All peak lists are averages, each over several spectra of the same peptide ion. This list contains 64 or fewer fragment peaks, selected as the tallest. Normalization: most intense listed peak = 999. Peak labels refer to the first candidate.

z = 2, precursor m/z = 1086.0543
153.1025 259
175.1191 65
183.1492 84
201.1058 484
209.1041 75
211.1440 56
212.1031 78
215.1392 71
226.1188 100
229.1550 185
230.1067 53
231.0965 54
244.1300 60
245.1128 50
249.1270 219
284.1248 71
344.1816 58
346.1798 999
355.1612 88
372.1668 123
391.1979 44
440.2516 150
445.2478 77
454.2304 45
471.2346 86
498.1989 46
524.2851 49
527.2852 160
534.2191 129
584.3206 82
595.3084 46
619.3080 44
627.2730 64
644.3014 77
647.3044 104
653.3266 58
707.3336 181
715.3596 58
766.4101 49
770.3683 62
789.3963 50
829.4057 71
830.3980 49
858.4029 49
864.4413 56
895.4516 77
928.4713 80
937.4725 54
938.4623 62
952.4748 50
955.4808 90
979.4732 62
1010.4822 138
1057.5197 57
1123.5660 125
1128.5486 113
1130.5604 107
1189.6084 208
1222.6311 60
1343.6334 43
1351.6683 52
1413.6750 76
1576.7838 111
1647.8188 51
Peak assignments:
* 249.1270 = y2 +MV
* 346.1798 = y3 +P
* 445.2478 = y4 +V
* 644.3014 = b7
* 955.4808 = b10 +PTL
* 627.2730 = b7-NH3
* 937.4725 = b10-H2O
* 938.4623 = b10-NH3
Peptide call: ASGSLNNPTLSADNALSLVPMV
Chance of being right: 90%
Explained intensity: 24%
From protein: Uncharacterized sugar kinase YeiI (yeiI, P33020)
Species: Escherichia coli
Order not shown by the fragments: A1-N7, P8-L10, S11-L18, M21-V22

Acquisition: This one is from Escherichia coli. Spectra were acquired by HCD fragmentation.